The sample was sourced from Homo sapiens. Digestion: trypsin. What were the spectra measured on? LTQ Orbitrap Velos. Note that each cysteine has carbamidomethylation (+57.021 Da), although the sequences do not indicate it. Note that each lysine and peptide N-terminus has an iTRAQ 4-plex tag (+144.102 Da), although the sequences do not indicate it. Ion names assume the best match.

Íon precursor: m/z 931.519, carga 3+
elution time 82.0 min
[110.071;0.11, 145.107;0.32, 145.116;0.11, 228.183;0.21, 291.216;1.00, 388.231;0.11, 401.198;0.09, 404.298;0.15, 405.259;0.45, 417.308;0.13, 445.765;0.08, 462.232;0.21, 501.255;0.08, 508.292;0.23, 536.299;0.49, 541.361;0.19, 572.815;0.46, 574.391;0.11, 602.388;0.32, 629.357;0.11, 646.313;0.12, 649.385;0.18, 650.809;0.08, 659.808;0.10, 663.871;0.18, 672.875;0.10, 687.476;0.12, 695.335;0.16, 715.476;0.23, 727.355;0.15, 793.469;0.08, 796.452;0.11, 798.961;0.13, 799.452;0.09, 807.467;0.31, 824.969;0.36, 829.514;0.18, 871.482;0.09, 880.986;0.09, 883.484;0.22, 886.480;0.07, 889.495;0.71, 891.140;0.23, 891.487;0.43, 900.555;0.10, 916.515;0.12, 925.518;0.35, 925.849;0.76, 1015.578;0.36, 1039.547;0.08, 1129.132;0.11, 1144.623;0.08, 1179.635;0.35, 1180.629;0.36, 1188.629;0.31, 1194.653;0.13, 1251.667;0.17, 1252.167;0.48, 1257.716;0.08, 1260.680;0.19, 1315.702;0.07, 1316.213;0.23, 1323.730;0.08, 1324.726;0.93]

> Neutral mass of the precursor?
2791.535 Da, i.e. (m/z − 1.00728) × 3.

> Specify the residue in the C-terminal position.
Lysine (K)

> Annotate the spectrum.
cleaved tag 145.107, y1 291.216, y2-NH3 388.231, y2 405.259, b1 417.308, b7++ 508.292, y3 536.299, b8++ 572.815, a3 574.391, b3 602.388, b9++ 629.357, y4 649.385, b10-H2O++ 663.871, b10++ 672.875, a4 687.476, b4 715.476, y5 796.452, b12++ 807.467, y13++ 824.969, b5 829.514, y14-NH3++ 880.986, y6 883.484, y14++ 889.495, b6 900.555, precursor-H2O+++ 925.518, precursor-NH3+++ 925.849, b7 1015.578, y17++ 1039.547, b18++ 1129.132, b8 1144.623, y9 1179.635, y9 13C 1180.629, y20++ 1188.629, b19++ 1194.653, b20++ 1251.667, b20++ 13C 1252.167, b9 1257.716

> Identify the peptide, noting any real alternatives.
KGQLNADEISLRPAQSFLMNK (0.99)

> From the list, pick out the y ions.
y1, y2, y3, y4, y5, y6, y9, y13, y14, y17 and y20.

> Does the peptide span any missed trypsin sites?
1 skipped, after K1.

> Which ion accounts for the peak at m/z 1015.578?
The peak at m/z 1015.578 comes from b7, that is, the first 7 residues (KGQLNAD), charge 1+.